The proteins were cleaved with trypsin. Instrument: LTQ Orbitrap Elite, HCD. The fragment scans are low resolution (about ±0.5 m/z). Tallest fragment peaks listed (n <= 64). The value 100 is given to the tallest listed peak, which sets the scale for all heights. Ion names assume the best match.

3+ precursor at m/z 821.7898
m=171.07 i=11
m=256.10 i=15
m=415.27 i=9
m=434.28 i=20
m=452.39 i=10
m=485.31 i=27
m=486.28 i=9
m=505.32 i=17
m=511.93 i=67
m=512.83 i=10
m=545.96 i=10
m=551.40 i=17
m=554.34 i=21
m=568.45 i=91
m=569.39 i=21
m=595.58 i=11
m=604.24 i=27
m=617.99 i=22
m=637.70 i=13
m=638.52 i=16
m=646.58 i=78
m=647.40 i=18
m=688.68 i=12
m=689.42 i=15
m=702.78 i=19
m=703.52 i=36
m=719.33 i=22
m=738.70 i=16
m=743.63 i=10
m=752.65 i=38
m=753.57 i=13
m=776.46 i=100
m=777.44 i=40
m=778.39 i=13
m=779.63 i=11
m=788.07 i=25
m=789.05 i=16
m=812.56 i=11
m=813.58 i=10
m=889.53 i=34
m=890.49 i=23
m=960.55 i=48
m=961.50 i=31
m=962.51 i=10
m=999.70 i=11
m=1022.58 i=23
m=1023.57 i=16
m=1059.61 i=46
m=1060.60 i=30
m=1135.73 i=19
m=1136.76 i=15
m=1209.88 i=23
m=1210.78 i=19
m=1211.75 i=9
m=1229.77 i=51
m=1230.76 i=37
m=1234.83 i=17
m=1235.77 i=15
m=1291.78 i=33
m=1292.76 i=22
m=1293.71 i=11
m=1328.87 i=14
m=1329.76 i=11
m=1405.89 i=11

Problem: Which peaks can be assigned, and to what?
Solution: 434.28 y4, 505.32 y5 +A, 604.24 y6 +V, 719.33 y7 +D, 776.46 y8 +G, 889.53 y9 +L, 960.55 y10 +A, 1059.61 y11 +V, 1229.77 y13 +GI, 1328.87 y14 +V, 256.10 b2 +RV, 452.39 b4 +PV, 551.40 b5 +V, 1022.58 b9, 511.93 b9++, 1135.73 b10 +L, 568.45 b10++, 1234.83 b11 +V, 617.99 b11++, 1291.78 b12 +G, 646.58 b12++, 752.65 b14++ +IV, 788.07 b15++ +A, 743.63 b14-H2O++, 777.44 y8 13C, 961.50 y10 13C, 1023.57 b9 13C, 1060.60 y11 13C, 1136.76 b10 13C, 1230.76 y13 13C, 1235.77 b11 13C, 1292.76 b12 13C, 1329.76 y14 13C

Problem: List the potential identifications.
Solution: {"RVPVVDQNNLVGIVALGDVATDAK": "99%"}

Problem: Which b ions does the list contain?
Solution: b2, b4, b5, b9, b10, b11, b12, b14 and b15.

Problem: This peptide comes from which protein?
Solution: Putative signal transduction protein with CBS domains (Ccel_1780, B8I2Y8, Ruminiclostridium cellulolyticum), residues 99 to 122.

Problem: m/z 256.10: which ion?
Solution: m/z 256.10 is identified as b2, representing the first 2 residues (RV), charge 1+.